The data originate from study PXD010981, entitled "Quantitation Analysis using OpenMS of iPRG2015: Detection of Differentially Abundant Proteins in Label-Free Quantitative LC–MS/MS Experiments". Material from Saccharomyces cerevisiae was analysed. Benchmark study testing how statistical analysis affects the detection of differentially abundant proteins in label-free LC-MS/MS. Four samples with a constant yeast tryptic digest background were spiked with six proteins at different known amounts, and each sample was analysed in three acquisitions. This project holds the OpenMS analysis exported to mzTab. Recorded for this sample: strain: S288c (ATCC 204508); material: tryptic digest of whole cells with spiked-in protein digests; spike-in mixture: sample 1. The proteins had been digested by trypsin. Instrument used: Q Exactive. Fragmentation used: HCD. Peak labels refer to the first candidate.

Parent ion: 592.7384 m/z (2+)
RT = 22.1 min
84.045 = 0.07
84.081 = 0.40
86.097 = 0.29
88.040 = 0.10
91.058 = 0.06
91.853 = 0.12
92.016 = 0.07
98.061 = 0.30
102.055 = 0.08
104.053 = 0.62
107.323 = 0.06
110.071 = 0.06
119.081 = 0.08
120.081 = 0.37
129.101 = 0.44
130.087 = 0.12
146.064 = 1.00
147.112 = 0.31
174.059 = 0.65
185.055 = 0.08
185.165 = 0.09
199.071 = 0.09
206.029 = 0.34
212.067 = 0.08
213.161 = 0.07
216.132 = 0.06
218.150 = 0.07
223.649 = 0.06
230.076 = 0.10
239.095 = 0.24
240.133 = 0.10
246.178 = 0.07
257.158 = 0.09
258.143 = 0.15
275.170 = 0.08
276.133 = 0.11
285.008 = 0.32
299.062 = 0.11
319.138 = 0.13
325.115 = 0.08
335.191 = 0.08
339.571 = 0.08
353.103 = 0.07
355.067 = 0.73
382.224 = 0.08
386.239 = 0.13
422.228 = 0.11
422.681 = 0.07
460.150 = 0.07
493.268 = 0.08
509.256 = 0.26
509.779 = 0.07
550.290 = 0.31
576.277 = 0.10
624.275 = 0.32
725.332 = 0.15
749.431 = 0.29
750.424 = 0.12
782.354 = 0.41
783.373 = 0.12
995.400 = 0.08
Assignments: imm K-17 (84.081) | imm D (88.040) | imm M (104.053) | y1-18 (129.101) | y1-17 (130.087) | a1 (146.064) | y1 (147.112) | b1 (174.059) | y2-18 (216.132) | y3 (335.191) | y4 (422.228) | b4 (460.150) | y5 (509.256) | y6 (624.275) | y7 (725.332) | y8 (782.354)
What it could be:
  [+42.0106]-MDNGTDSSTSK	0.99
PTMs: acetylation on the N-terminus
Calculated monoisotopic mass: 1183.4663 Da
Backbone bonds with an ion: 8 of 10
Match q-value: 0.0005
Species: Saccharomyces cerevisiae